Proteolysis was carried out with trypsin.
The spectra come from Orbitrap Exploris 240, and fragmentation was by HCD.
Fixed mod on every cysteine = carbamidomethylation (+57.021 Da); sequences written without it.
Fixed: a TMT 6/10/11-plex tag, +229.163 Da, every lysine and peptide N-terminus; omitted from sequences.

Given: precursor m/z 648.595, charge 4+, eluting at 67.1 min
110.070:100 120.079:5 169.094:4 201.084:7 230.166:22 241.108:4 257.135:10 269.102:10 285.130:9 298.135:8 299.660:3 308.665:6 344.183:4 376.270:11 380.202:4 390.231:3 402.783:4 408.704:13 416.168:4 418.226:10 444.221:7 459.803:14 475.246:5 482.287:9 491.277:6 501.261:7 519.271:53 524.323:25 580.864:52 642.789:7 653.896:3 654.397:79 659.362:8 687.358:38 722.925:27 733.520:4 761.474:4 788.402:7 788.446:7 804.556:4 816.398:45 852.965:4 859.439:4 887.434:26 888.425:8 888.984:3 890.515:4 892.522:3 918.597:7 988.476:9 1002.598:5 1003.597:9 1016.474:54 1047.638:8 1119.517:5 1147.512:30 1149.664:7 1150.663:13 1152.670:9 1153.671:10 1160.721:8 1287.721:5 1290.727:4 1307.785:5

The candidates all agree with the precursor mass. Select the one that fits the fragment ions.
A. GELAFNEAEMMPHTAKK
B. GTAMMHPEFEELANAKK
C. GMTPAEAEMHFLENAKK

C, GMTPAEAEMHFLENAKK. Matched b and y fragment ions: 4 for A, 6 for B and 24 for C.

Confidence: high
Interpreted peaks: 110.070 (imm(H)); 120.079 (imm(F)); 169.094 (internal-PA); 201.084 (internal-AE); 230.166 (cleaved tag); 241.108 (internal-MH-CO); 257.135 (internal-HF-CO); 269.102 (internal-MH); 285.130 (internal-HF); 298.135 (internal-PAE); 376.270 (y1); 390.231 (a2); 402.783 (y3 2+); 416.168 (internal-MHF); 418.226 (b2); 459.803 (y4 2+); 482.287 (y8 3+); 491.277 (a3); 501.261 (b3-H2O); 519.271 (b3); 524.323 (y5 2+); 580.864 (y6 2+); 642.789 (b10 2+); 654.397 (y7 2+); 659.362 (a5); 687.358 (b5); 722.925 (y8 2+); 733.520 (y2); 788.402 (a6); 788.446 (y9 2+); 804.556 (y3); 816.398 (b6); 852.965 (y10 2+); 859.439 (a7); 887.434 (b7); 918.597 (y4); 988.476 (a8); 1016.474 (b8); 1047.638 (y5); 1119.517 (a9); 1147.512 (b9); 1160.721 (y6); 1307.785 (y7)